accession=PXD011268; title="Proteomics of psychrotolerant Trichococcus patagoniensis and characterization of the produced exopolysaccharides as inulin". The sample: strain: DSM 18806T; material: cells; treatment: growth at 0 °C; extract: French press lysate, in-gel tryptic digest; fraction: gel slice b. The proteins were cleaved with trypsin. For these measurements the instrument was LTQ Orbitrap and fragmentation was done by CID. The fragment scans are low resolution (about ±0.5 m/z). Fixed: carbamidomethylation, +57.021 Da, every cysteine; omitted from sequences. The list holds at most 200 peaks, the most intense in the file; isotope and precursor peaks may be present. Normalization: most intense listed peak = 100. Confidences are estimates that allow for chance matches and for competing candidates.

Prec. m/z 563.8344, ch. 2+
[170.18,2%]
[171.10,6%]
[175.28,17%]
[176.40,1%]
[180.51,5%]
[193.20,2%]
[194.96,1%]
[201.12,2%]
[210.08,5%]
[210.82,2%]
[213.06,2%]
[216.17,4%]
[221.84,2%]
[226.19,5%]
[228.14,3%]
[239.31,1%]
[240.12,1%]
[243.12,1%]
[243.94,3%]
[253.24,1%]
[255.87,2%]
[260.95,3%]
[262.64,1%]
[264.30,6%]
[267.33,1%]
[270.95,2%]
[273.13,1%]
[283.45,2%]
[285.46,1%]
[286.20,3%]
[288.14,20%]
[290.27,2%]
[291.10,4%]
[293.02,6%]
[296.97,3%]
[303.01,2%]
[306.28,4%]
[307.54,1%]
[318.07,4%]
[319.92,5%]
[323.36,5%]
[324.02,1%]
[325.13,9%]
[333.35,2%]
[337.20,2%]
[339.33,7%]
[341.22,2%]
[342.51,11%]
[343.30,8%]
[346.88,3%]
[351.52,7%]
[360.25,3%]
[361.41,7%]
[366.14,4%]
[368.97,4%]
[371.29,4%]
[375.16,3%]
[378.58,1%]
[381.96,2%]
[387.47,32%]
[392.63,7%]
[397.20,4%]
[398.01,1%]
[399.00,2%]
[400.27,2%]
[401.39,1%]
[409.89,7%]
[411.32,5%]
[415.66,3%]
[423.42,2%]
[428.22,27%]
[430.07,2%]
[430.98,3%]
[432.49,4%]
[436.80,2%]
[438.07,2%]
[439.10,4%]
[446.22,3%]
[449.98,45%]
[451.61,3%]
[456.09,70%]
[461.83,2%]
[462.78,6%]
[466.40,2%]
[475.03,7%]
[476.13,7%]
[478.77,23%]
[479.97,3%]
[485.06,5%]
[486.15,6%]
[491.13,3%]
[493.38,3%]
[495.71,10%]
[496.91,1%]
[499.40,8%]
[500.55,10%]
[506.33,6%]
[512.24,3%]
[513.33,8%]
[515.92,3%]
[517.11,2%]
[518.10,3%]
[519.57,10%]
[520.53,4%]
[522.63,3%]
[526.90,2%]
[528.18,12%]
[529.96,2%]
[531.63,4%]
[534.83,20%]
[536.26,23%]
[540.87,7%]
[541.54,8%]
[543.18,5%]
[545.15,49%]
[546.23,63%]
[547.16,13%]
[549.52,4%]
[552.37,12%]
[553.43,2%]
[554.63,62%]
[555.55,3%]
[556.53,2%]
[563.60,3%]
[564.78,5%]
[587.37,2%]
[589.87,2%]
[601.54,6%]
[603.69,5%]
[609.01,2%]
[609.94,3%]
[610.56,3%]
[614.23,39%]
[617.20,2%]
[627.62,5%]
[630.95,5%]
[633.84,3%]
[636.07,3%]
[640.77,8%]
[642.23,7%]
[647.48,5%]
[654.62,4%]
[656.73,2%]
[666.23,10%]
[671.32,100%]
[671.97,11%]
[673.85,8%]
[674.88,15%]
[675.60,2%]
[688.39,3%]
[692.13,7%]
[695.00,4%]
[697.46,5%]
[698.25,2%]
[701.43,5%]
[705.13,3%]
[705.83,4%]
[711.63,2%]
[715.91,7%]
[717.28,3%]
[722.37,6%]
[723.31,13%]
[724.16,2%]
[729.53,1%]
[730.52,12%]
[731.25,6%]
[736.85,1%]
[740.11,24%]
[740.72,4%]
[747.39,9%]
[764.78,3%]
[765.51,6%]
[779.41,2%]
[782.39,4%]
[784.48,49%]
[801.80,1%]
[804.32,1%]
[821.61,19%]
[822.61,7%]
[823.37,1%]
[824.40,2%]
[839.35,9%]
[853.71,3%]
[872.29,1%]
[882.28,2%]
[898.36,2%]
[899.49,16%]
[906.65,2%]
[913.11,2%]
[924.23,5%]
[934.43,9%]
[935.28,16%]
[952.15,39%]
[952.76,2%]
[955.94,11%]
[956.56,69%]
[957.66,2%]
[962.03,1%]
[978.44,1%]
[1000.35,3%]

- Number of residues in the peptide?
  11 residues.

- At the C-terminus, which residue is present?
  That is arginine (R).

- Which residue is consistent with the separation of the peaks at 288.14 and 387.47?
  Difference 99.33, in line with valine (V) (residue mass 99.07).

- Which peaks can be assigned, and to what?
  171.10 -> b2 | 175.28 -> y1 | 210.08 -> b3-H2O | 228.14 -> b3 | 288.14 -> y2 | 325.13 -> b4-H2O | 387.47 -> y3 | 428.22 -> a5 | 456.09 -> b5 | 478.77 -> y9 2+ | 554.63 -> precursor-H2O 2+ | 614.23 -> y5 | 671.32 -> y6 | 722.37 -> b8-H2O | 723.31 -> b8-NH3 | 724.16 -> b8-NH3 13C | 784.48 -> y7 | 839.35 -> b9 | 899.49 -> y8 | 934.43 -> b10-H2O | 956.56 -> y9 | 957.66 -> y9 13C

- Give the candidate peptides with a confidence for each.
  GIGDIGNIVLR
ID confidence: 99%